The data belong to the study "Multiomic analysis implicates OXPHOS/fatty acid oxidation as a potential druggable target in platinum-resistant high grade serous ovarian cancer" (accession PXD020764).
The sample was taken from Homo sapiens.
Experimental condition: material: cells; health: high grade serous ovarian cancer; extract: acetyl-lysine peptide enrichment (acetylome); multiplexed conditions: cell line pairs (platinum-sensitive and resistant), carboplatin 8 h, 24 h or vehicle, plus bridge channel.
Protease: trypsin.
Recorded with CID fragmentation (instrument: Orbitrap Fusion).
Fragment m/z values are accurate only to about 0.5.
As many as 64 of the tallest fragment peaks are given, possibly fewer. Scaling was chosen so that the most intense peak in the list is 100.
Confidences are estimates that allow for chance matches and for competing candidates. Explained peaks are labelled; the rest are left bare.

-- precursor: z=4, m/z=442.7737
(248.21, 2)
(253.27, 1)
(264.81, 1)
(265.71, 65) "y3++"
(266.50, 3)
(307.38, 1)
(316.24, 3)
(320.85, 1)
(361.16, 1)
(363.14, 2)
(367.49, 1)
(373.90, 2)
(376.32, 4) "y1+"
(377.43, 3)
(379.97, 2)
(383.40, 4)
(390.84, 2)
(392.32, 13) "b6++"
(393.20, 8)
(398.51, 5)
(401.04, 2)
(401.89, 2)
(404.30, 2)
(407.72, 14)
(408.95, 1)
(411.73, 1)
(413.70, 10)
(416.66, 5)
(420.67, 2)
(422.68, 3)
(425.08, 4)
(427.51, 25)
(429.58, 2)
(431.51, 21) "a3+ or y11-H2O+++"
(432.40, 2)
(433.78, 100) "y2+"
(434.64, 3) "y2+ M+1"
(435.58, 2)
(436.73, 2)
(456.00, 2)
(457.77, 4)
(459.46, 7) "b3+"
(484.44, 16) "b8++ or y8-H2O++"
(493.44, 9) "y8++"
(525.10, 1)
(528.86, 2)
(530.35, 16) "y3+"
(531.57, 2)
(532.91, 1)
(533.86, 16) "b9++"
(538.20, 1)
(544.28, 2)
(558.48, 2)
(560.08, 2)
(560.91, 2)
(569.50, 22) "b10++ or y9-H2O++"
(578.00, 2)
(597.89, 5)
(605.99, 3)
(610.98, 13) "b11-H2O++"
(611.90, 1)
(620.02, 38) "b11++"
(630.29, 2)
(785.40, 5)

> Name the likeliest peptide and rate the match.
(tmt)-GATPGK(ac)ALVATPGK(tmt) (near certain, 99%)

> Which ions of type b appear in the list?
b3, b6, b9 and b11.

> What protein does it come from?
Nucleolin (NCL, P19338), residues 111 to 124.

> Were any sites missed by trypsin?
No missed cleavages.